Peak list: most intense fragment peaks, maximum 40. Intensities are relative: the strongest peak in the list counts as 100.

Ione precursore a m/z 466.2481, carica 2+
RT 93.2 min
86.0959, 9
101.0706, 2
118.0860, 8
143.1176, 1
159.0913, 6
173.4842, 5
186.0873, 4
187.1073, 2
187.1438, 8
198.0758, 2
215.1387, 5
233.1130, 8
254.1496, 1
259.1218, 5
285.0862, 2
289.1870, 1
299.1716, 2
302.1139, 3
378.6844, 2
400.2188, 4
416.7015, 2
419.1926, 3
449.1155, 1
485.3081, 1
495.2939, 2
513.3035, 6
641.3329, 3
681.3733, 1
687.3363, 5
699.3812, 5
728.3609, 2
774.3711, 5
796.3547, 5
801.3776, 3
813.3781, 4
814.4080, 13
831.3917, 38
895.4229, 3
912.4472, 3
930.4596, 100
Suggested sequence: TLGQIWDV (99%)
Chemical formula: C43H66N10O13
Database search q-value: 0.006
From protein: Cytoplasmic dynein 1 heavy chain 1 (DYNC1H1, Q14204)
Protein positions: 1430-1437
Residues the ladder does not order: T1-L2, G3-Q4
Interpreted peaks: 86.10: Imm-L/I, 101.07: Imm-Q, 118.09: y1+, 159.09: Imm-W, 187.14: a2+, 215.14: b2+, 233.11: y2+, 254.15: b3-H2O+, 299.17: int(LGQ), 400.22: b4+, 419.19: y3+, 485.31: a5+, 495.29: b5-H2O+, 513.30: b5+, 681.37: b6-H2O+, 699.38: b6+, 814.41: b7+

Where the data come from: Sample source (organism): Homo sapiens. Was there a digestion step? No, the peptides were measured without protease treatment. The measurements were made on Orbitrap Fusion.